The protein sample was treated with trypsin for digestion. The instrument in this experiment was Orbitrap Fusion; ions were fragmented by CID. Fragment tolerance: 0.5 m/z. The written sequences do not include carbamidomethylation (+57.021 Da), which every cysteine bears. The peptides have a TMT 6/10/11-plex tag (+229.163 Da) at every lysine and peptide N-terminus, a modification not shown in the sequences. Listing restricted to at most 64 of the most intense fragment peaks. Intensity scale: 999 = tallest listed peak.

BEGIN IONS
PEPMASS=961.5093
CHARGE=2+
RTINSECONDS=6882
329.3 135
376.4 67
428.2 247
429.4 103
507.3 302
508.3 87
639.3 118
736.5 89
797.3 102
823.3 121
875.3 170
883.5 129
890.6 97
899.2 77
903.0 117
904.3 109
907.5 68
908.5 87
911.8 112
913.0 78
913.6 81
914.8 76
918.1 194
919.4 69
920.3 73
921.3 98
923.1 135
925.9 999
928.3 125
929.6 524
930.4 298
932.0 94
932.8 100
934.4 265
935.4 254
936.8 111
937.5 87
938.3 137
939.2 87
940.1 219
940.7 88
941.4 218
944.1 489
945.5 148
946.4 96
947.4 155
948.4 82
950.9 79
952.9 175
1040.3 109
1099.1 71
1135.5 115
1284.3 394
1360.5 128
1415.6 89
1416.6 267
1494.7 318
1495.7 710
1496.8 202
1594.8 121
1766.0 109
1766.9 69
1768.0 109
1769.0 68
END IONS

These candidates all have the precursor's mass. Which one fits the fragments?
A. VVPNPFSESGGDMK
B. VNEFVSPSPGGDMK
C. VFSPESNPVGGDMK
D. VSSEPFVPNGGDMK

Answer: A (VVPNPFSESGGDMK). Matched b and y ions stand at 13 for A, 7 for B, 7 for C and 7 for D.

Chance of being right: 0.99
Assignments:
ion	m/z
y1+ +K	376.4
y2+ +M	507.3
y6+	823.3
y12+	1494.7
y13++ +V	797.3
b1+ +V	329.3
b2+ +V	428.2
b4+ +PN	639.3
b6+ +PF	883.5
b12+	1415.6
y7-H2O+	934.4
b5+ or y5+	736.5
y2+ M+1	508.3